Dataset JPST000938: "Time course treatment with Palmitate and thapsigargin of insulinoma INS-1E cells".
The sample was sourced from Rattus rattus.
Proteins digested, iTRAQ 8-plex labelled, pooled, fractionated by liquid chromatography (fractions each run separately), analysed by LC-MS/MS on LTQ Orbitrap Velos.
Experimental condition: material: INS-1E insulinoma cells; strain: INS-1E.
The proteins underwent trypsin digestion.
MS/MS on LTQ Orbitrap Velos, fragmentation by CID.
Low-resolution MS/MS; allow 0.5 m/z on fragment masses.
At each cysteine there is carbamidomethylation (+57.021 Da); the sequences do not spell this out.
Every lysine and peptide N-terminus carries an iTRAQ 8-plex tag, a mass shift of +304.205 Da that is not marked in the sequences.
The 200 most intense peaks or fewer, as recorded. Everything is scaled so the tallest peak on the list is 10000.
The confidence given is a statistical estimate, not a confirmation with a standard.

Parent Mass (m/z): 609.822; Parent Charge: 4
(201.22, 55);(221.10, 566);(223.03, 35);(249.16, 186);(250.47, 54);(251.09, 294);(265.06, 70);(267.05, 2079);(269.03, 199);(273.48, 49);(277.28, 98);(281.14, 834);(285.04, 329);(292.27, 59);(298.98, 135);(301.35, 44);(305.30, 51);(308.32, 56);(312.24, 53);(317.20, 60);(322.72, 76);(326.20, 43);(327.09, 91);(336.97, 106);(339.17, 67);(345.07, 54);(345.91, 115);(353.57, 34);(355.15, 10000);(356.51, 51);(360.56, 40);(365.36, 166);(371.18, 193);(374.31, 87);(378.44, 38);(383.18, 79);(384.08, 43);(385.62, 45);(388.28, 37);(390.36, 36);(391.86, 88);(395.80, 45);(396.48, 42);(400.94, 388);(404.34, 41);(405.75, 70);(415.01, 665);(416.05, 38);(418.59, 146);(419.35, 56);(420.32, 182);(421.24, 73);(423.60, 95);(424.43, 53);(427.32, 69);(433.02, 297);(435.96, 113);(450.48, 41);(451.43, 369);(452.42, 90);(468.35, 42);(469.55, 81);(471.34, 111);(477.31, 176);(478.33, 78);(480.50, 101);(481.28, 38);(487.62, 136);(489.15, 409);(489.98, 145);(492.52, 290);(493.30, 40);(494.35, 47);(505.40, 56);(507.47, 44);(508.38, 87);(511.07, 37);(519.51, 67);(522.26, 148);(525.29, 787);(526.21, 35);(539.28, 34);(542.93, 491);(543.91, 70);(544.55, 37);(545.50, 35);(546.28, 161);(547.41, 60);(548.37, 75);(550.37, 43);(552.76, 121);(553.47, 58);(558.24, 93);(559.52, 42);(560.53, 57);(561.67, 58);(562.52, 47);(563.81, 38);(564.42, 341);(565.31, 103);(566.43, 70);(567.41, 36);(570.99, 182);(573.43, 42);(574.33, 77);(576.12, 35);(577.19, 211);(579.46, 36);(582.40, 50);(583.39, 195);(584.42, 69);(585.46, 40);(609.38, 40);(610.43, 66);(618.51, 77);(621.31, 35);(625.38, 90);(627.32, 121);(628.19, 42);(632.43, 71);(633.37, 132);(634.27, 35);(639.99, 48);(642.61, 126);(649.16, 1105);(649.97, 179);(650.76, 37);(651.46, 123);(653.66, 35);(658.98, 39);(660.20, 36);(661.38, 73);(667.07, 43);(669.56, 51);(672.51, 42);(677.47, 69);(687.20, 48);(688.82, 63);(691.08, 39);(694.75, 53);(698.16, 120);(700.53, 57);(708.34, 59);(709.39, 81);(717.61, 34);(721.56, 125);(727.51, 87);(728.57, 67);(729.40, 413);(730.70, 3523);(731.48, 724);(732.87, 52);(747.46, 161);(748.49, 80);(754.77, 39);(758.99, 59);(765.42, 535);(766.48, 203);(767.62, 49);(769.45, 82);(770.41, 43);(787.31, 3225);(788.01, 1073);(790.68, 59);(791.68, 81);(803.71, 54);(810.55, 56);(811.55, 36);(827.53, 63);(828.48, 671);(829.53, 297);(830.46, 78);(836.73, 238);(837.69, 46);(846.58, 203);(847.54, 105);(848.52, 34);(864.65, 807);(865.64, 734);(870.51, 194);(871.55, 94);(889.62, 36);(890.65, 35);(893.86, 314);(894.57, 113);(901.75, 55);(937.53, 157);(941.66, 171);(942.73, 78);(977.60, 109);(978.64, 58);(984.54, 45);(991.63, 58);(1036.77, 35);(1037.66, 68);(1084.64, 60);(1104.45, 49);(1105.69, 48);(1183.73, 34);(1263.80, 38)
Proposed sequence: DGSSGGVIYLVTITADGVDHR (0.99)
Molecular formula: C98[13C]7H170N29[15N]O36; Calculated monoisotopic mass: 2435.2599 Da
Assignments: y9++ at 492.52 | y10++ at 542.93 | y12++ at 649.16 | y13++ at 730.70 | y14++ at 787.31 | y14+++ at 525.29 | y15++ at 836.73 | y16+++ at 577.19 | y17++ at 893.86 | b3 at 564.42 | b5++ at 355.15 | b6 at 765.42 | b7 at 864.65 | b7-H2O at 846.58 | b3 isotope at 565.31 | b6 isotope at 766.48 | b7-H2O isotope at 847.54